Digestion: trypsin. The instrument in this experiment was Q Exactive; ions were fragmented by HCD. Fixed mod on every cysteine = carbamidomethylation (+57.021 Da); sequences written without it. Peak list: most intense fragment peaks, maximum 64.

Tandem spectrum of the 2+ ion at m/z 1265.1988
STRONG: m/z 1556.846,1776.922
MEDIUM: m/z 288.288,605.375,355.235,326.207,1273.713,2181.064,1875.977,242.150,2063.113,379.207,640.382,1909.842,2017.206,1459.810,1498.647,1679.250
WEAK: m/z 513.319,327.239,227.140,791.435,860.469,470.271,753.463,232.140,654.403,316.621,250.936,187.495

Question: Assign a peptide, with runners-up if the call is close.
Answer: IAGILWVGYPGEAGGIAIADIIFGR (0.99)

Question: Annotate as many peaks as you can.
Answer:
- y2, 232.140
- b3, 242.150
- a4, 327.239
- b4, 355.235
- y3, 379.207
- y5, 605.375
- b6, 654.403
- b7, 753.463
- y7, 791.435
- y17^2+, 860.469
- y13, 1273.713
- y15, 1459.810
- y16, 1556.846
- y18, 1776.922
- y19, 1875.977

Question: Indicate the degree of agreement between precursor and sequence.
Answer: We calculate m/z 1265.1968, so the error is +1.5 ppm.

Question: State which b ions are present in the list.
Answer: b3, b4, b6 and b7.

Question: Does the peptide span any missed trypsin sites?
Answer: Count: 0.